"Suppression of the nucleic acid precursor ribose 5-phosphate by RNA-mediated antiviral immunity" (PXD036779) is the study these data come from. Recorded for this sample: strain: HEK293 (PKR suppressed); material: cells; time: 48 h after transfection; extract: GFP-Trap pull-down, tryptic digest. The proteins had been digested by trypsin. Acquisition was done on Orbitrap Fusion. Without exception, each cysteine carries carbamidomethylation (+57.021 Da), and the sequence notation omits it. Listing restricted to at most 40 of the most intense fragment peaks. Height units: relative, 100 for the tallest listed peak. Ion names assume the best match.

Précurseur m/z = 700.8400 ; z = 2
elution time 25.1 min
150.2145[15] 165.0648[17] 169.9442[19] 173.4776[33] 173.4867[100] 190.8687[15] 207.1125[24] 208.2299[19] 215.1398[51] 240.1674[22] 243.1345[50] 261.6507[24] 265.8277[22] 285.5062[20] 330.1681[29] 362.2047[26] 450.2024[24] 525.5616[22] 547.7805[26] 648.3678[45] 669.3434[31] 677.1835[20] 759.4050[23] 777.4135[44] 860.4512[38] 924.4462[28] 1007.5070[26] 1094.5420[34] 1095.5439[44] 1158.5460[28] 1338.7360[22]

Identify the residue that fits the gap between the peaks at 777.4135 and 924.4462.
The step is 147.0327; methionine (M) with oxidation has residue mass 147.0354 and matches it.

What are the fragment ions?
362.2047 (y4); 648.3678 (y7); 777.4135 (y8); 924.4462 (y9); 1158.5460 (y11); 243.1345 (b2); 330.1681 (b3); 759.4050 (y8-H2O); 860.4512 (y9-CH4SO); 215.1398 (a2)

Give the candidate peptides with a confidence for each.
LESFM(ox)ETGKGASK
Probability correct: 0.99